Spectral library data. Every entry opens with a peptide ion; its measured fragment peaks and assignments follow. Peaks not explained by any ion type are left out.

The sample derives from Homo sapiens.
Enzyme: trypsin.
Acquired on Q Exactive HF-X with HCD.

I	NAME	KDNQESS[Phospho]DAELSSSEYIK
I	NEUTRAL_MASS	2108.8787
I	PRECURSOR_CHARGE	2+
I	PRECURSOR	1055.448
m/z | Int. | Ion
226.12 | 0.076 | b2-H2O
244.13 | 0.083 | b2
260.20 | 0.269 | y2
423.26 | 0.292 | y3
469.20 | 0.086 | b4-NH3
486.23 | 0.100 | b4
552.31 | 0.099 | y4
598.25 | 0.151 | b5-NH3
615.27 | 0.296 | b5
639.34 | 0.132 | y5
702.30 | 0.099 | b6
726.37 | 0.206 | y6
771.33 | 0.121 | b7-H3PO4
813.40 | 0.388 | y7
886.36 | 0.139 | b8-H3PO4
926.48 | 0.318 | y8
984.33 | 0.078 | b8
1006.46 | 1.000 | parent-H3PO4 2+
1046.44 | 0.109 | parent-H2O 2+
1086.43 | 0.076 | b10-H3PO4
1126.56 | 0.342 | y10
1241.60 | 0.135 | y11
1297.50 | 0.159 | b11
1310.62 | 0.129 | y12-H3PO4
1397.64 | 0.251 | y13-H3PO4
1735.69 | 0.092 | y15-NH3
1752.73 | 0.084 | y15
//
Confidence: 95%

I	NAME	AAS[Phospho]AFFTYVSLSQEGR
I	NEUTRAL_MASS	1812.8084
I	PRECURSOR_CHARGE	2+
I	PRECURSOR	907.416
m/z | Int. | Ion
212.10 | 0.229 | b3-H3PO4
232.14 | 0.135 | y2
283.14 | 0.490 | b4-H3PO4
361.18 | 0.091 | y3
430.21 | 0.378 | b5-H3PO4
489.24 | 0.099 | y4
576.28 | 0.307 | y5
577.28 | 0.339 | b6-H3PO4
678.32 | 0.132 | b7-H3PO4
689.36 | 0.135 | y6
776.39 | 0.802 | y7
841.39 | 0.100 | b8-H3PO4
875.46 | 0.600 | y8
1038.53 | 0.656 | y9
1139.57 | 0.898 | y10
1286.64 | 1.000 | y11
1433.71 | 0.356 | y12
//
Confidence: 99%

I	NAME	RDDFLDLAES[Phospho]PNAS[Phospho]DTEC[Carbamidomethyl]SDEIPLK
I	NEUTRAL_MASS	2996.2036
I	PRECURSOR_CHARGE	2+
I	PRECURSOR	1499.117
m/z | Int. | Ion
211.14 | 0.116 | internal-IP
260.20 | 0.058 | y2
272.14 | 0.129 | b2
339.24 | 0.068 | y3-H2O
357.25 | 1.000 | y3
387.16 | 0.212 | b3
470.34 | 0.112 | y4
534.23 | 0.050 | b4
599.38 | 0.099 | y5
647.32 | 0.130 | b5
762.34 | 0.548 | b6
875.43 | 0.211 | b7
946.46 | 0.229 | b8
961.47 | 0.078 | y8
1075.51 | 0.299 | b9
1090.50 | 0.038 | y9
1144.53 | 0.585 | b10-H3PO4
1166.96 | 0.048 | y20-H2O 2+
1191.57 | 0.217 | y10
1223.50 | 0.050 | y21-H2O 2+
1306.58 | 0.054 | y11
1355.63 | 0.063 | b12-H3PO4
1426.65 | 0.049 | b13-H3PO4
1446.63 | 0.066 | y13-H3PO4
1450.12 | 0.546 | parent-H3PO4 2+
1657.73 | 0.213 | y15-H3PO4
1708.68 | 0.089 | b15-H3PO4
1755.72 | 0.096 | y15
2332.92 | 0.046 | y20-H2O
2542.99 | 0.106 | b22-H3PO4
//
Confidence: 99%

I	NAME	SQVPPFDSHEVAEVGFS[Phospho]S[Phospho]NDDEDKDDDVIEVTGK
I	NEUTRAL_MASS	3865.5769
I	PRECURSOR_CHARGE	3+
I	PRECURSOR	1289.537
m/z | Int. | Ion
204.14 | 0.095 | y2
216.10 | 1.000 | b2
305.18 | 0.265 | y3
315.17 | 0.235 | b3
404.25 | 0.185 | y4
457.21 | 0.155 | internal-PPFD
533.30 | 0.168 | y5
646.38 | 0.114 | y6
745.45 | 0.128 | y7
860.48 | 0.108 | y8
938.41 | 0.073 | b17-H2O 2+
1090.54 | 0.080 | y10
1123.97 | 0.098 | y20-H3PO4 2+
1124.50 | 0.108 | b10
1205.57 | 0.071 | b11-H2O
1223.58 | 0.072 | b11
1256.90 | 0.171 | parent-H3PO4 3+
1333.65 | 0.078 | y12
1499.66 | 0.086 | y27-H3PO4 2+
1522.71 | 0.146 | b14
1630.71 | 0.135 | y29-H3PO4 2+
1727.72 | 0.144 | y31-H3PO4 2+
//
Confidence: 98%